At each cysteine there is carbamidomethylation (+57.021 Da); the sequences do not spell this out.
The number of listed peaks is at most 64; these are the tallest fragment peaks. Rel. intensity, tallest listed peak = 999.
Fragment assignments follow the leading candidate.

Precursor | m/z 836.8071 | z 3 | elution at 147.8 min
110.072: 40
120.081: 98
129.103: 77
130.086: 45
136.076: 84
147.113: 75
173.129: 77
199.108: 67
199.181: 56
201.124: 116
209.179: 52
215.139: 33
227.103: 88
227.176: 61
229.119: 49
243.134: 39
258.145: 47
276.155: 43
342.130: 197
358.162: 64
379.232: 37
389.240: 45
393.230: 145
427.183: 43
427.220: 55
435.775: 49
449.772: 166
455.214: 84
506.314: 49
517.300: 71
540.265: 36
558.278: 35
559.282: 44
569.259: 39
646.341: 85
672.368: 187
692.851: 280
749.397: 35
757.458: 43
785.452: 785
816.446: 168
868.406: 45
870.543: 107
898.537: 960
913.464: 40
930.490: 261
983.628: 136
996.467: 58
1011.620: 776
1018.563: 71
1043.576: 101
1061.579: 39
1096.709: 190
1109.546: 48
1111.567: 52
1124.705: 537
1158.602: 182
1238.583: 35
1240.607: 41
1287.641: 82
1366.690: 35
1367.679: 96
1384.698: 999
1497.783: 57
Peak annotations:
129.103: y1-H2O
130.086: y1-NH3
147.113: y1
173.129: LS-CO internal
199.108: PE-CO internal
199.181: LL-CO internal
201.124: LS internal
215.139: LE-CO internal
227.103: PE internal
227.176: LL internal
229.119: DL internal
243.134: LE internal
258.145: y2-H2O
276.155: y2
342.130: PED internal
358.162: EDI internal
389.240: y3
393.230: b7^2
449.772: b8^2
455.214: LPED internal
506.314: b9^2
517.300: y4
559.282: b5
569.259: PEDIN internal
646.341: y5
672.368: b6
692.851: y12^2
749.397: y13^2
757.458: a7
785.452: b7
816.446: y7
870.543: a8
898.537: b8
913.464: y8-NH3
930.490: y8
983.628: a9
1011.620: b9
1043.576: y9
1096.709: a10
1124.705: b10
1158.602: y10
1287.641: y11
1366.690: y12-H2O
1367.679: y12-NH3
1384.698: y12
1497.783: y13
Peptide: SRDLSLLILLPEDINGLEQLEK (very high, 99%)
Modified residues: none | Chemical formula: C111H190N28O37 | Share of listed intensity explained: 90% | Order not fixed by the main ion series: S1-S5, G16-L17

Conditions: Sample source (organism): Homo sapiens. Sample details: material: stimulated saliva; extract: LysC and trypsin digest; method: nano-LC C18 reversed phase, Q Exactive HF, top12 DDA HCD. Proteolysis was carried out with trypsin. Which fragmentation method? HCD.